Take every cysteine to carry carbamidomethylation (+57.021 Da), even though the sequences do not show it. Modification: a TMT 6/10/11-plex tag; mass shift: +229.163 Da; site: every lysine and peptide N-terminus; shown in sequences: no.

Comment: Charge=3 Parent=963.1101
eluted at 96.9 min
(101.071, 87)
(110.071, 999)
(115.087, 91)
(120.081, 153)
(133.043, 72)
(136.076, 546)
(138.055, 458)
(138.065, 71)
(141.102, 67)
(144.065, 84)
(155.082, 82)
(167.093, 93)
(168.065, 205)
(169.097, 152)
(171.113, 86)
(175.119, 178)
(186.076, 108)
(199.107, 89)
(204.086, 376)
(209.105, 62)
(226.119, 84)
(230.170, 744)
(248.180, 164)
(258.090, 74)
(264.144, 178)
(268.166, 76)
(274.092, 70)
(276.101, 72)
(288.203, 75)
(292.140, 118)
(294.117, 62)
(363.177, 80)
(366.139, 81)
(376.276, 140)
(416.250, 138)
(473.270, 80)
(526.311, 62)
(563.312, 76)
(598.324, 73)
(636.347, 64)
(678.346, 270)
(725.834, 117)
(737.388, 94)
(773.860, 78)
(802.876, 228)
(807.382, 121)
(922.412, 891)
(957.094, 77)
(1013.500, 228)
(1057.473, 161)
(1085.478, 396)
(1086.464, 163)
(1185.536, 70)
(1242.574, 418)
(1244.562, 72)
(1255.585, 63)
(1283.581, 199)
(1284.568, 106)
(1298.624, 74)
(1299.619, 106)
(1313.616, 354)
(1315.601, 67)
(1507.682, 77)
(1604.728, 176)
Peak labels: y1 +R 175.119 | y2 +I 288.203 | y5 +YAN 636.347 | y6 +T 737.388 | y8 +FE 1013.500 | y10 +GD 1185.536 | y11 +G 1242.574 | y12 +A 1313.616 | y13²⁺ +H 725.834 | y14 +G 1507.682 | y15 +P 1604.728 | y15²⁺ 802.876 | b1 +W 416.250 | b2 +F 563.312 | b3 +D 678.346 | b4 +E 807.382 | b5 +D 922.412 | b6 +Y 1085.478 | b8 +PT 1283.581 | a8 1255.585 | precursor-H2O³⁺ 957.094 | internal-PG 155.082 | internal-PT-CO 171.113 | internal-PT 199.107 | internal-HA 209.105 | internal-PGH 292.140 | internal-PGHA 363.177 | Imm-H 110.071 | Imm-F 120.081 | Imm-Y 136.076 | intact tag 230.170
Proposed peptides: {"WFDEDYPTPGHAGGDFETYANIR": "confident"}
Modified residues: only the fixed ones | Formula: C129[13C]4H180N31[15N]O41 | Theoretical neutral mass: 2886.3088 Da | Error: -0.1 ppm | Share of listed intensity explained: 65% | Backbone bonds with an ion: 17 of 22 | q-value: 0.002 | Organism: Equus caballus | Observed mass: 2886.308 Da | Stretches of unproven order: P7-T8, G14-D15, F16-E17, Y19-N21

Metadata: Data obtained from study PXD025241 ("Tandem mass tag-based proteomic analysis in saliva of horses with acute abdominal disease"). Sample species: Equus caballus. Digest: trypsin. Instrument = Q Exactive Plus.